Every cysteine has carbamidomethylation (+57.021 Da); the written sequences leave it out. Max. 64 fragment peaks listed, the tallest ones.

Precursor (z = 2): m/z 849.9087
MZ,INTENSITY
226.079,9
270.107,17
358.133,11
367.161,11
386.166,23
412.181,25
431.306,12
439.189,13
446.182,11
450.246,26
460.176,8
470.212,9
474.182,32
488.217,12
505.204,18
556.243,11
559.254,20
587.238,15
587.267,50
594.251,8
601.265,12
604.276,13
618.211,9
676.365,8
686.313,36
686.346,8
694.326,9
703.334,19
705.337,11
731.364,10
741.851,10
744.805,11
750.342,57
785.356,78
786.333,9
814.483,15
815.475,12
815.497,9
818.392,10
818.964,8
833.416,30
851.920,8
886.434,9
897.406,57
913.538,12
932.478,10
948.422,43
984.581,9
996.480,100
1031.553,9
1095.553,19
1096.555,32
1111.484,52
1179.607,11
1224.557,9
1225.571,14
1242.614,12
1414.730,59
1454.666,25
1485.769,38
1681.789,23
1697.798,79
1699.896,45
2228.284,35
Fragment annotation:
y5 594.251
y7 +GV 750.342
y8 +F 897.406
y9 +V 996.480
y10 +V 1095.553
y11 +F 1242.614
b4 386.166
b6 +AF 604.276
b7 +V 703.334
y7-CH4SO 686.346
y8-CH4SO 833.416
y9-CH4SO 932.478
y10-CH4SO 1031.553
y11-NH3 1225.571
y13-H2O 2+ 705.337
b5-H2O 439.189
b6-NH3 587.238
b7-NH3 686.313
DGNA internal 358.133
Best match: VDGNAFVVFGVM[+15.9949]NGEK
Certainty: 90%
Mods: oxidation on M12
Chemical formula: C75H115N19O24S
Precursor mass error: -3.2 ppm
Matched intensity: 32%
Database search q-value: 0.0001
Looks chimeric with: ITAPDM[+15.9949]AAVAGAANVAIK [z=2] - b9 886.434, y10 913.538, y11 984.581, y15 1414.730, y16 1485.769

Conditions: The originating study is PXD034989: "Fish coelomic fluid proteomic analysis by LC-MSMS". Enzyme used for proteolysis: trypsin. The instrument used was timsTOF Pro.